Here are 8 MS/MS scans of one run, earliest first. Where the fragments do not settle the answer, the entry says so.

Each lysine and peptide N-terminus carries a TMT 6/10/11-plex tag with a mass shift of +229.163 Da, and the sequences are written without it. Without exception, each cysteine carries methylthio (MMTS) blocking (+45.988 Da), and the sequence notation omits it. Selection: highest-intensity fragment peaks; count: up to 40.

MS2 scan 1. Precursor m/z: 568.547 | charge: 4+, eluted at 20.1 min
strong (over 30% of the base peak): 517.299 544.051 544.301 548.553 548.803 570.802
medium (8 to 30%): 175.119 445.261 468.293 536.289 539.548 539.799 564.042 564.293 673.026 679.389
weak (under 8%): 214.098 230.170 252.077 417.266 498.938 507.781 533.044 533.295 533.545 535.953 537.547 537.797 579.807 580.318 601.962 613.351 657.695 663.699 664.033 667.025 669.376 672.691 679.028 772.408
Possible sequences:
1) GGTPAGSTRGS[+79.9663]PTRPNPPVR (confidence 90%)
Explained intensity: 60%; Bonds covered: 8 of 19; Protein match: Dihydropyrimidinase-related protein 3 (Dpysl3, Q62188)
Marked peaks:
175.119: y1
230.170: tag ion
417.266: a3
445.261: b3
468.293: y4
507.781: b9 2+
517.299: y9 2+
536.289: b10 2+
544.051: p-H3PO4 4+
544.301: p-H3PO4 4+ isotope
564.042: p-H2O 4+
564.293: p-NH3 4+
570.802: b11-H3PO4 2+
580.318: y11-H3PO4 2+
601.962: b16 3+
613.351: b5
679.389: y6

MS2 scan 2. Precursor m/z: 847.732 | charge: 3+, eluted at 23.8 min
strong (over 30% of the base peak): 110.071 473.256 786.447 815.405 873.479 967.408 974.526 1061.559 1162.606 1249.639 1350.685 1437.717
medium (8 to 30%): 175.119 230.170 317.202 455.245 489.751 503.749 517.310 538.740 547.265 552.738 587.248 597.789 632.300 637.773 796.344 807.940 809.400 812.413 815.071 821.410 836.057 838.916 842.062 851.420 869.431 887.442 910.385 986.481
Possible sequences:
1) SSS[+79.9663]PGAGGGHSTSTSTSPATTLQR (confidence 80%)
2) SS[+79.9663]SPGAGGGHSTSTSTSPATTLQR (confidence 20%)
Protein match: IQ motif and SEC7 domain-containing protein 2 (Iqsec2, Q5DU25)
Marked peaks (top candidate):
110.071: imm(H)
175.119: y1
230.170: tag ion
317.202: b1
473.256: b3-H3PO4
503.749: b10-H3PO4 2+
517.310: y4
547.265: b11-H3PO4 2+
552.738: b10 2+
587.248: b11-H2O 2+
597.789: b12-H3PO4 2+
637.773: b12-H2O 2+
786.447: y7
796.344: b6
812.413: b8-H3PO4
815.071: p-H3PO4 3+
842.062: p-NH3 3+
869.431: b9-H3PO4
873.479: y8
910.385: b8
967.408: b9
974.526: y9
1061.559: y10
1162.606: y11
1249.639: y12
1350.685: y13
1437.717: y14

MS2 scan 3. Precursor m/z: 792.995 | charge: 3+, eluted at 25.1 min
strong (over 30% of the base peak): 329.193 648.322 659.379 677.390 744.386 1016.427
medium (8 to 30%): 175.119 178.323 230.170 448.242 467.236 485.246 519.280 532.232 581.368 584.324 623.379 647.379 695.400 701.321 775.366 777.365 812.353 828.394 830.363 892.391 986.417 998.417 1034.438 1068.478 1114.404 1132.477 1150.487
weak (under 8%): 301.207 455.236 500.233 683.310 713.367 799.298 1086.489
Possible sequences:
1) AM[+15.9949]AEEDNGSIGEETDSS[+79.9663]PGR (confidence 85%)
2) AM[+15.9949]AEEDNGSIGEETDS[+79.9663]SPGR (confidence 10%)
Explained intensity: 48%; Bonds covered: 11 of 19; Protein match: Stromal interaction molecule 1 (Stim1, P70302)
Marked peaks (top candidate):
175.119: y1
230.170: tag ion
301.207: b1
329.193: y3
448.242: b2
485.246: y5-H3PO4
519.280: b3
584.324: b4-CH4SO
648.322: b4
701.321: y7-H3PO4
713.367: b5-CH4SO
777.365: b5
799.298: y7
828.394: b6-CH4SO
830.363: y8-H3PO4
892.391: b6
1016.427: y10-H3PO4
1086.489: b9-CH4SO
1114.404: y10
1132.477: b9-H2O
1150.487: b9

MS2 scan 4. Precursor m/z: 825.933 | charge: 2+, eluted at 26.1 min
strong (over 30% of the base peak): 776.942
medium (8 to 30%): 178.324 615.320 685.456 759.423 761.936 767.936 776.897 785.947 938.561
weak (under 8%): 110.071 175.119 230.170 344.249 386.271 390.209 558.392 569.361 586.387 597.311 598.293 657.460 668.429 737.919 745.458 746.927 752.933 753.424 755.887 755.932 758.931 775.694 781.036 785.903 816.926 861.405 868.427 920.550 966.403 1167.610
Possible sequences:
1) RSIVPSS[+79.9663]PQSQR (confidence 95%)
Explained intensity: 58%; Bonds covered: 6 of 11; Protein match: Stromal interaction molecule 2 (Stim2, P83093)
Marked peaks:
175.119: y1
230.170: tag ion
386.271: b1
390.209: y3
558.392: a3
569.361: b3-NH3
586.387: b3
597.311: y5-H2O
598.293: y5-NH3
615.320: y5
657.460: a4
668.429: b4-NH3
685.456: b4
776.942: p-H3PO4 2+
816.926: p-H2O 2+
868.427: y8-H3PO4
938.561: b7-H3PO4
966.403: y8
1167.610: y11-H3PO4

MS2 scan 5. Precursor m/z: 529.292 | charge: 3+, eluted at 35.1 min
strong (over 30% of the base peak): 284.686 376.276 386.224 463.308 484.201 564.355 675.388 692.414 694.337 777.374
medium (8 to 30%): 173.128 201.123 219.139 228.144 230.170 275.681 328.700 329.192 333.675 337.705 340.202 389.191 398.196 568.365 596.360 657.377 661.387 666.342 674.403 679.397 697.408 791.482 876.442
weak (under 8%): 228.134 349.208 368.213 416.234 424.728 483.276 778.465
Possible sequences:
1) SS[+79.9663]PITVQTSK (confidence 80%)
2) S[+79.9663]SPITVQTSK (confidence 20%)
Protein match: Integrator complex subunit 12 (Ints12, Q9D168)
Marked peaks (top candidate):
173.128: TV-CO internal
201.123: TV internal
228.134: VQ internal
230.170: tag ion
337.705: y4-H2O 2+
376.276: y1
386.224: b2-H3PO4
463.308: y2
483.276: b3-H3PO4
484.201: b2
564.355: y3
596.360: b4-H3PO4
666.342: a4
674.403: y4-H2O
675.388: y4-NH3
692.414: y4
694.337: b4
697.408: b5-H3PO4
777.374: b5-H2O
791.482: y5
876.442: b6-H2O

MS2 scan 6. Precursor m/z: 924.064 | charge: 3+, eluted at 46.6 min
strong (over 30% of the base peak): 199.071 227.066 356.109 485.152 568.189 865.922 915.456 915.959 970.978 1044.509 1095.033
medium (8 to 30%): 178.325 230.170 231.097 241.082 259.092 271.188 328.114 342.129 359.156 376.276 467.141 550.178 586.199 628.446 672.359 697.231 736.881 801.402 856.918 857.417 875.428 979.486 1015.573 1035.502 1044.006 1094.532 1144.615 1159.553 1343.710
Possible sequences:
1) AQWEMGIVQAEEAAS[+79.9663]M[+15.9949]S[+79.9663]IEER (confidence 60%)
Marked peaks:
230.170: tag ion
857.417: b5-H2O
875.428: b5
1144.615: b8
1343.710: b10

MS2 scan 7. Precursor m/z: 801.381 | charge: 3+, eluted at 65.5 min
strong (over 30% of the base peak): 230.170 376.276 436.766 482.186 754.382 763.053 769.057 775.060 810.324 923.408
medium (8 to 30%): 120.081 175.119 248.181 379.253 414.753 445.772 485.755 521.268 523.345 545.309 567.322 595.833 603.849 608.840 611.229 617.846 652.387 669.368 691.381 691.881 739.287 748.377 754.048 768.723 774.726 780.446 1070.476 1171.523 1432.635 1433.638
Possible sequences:
1) KTS[+79.9663]DFNTFLAQEGCTR (confidence 75%)
2) KT[+79.9663]SDFNTFLAQEGCTR (confidence 20%)
Protein match: Cysteine and histidine-rich domain-containing protein 1 (Chordc1, Q9D1P4)
Marked peaks (top candidate):
120.081: imm(F)
175.119: y1
230.170: tag ion
379.253: b3-H3PO4 2+
436.766: b4-H3PO4 2+
482.186: y4
485.755: b4 2+
567.322: b6-H3PO4 2+
611.229: y5
617.846: b7-H3PO4 2+
691.381: b8-H3PO4 2+
691.881: b8-H3PO4 2+ isotope
739.287: y6
768.723: p-H3PO4 3+
810.324: y7
923.408: y8
1070.476: y9
1171.523: y10
1432.635: y12
1433.638: y12 isotope

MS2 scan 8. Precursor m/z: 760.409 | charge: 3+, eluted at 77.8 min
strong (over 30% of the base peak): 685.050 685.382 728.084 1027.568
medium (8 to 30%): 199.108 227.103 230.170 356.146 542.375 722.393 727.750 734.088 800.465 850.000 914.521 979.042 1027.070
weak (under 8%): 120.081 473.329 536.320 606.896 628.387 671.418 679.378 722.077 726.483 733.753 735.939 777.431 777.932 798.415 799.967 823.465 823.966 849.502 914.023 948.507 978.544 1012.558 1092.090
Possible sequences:
1) IGLDIKS[+79.9663]TDFDTFLR (confidence 35%)
2) IGLDIKST[+79.9663]DFDTFLR (confidence 25%)
Marked peaks (top candidate):
120.081: imm(F)
230.170: tag ion
536.320: y4
628.387: b4
727.750: p-H3PO4 3+
777.431: y11-H3PO4 2+
777.932: y11-H3PO4 2+ isotope
798.415: y6
823.465: b11-H3PO4 2+
823.966: b11-H3PO4 2+ isotope

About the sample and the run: Taxonomy: Mus musculus. Digest: trypsin. MS instrument: Orbitrap Fusion Lumos.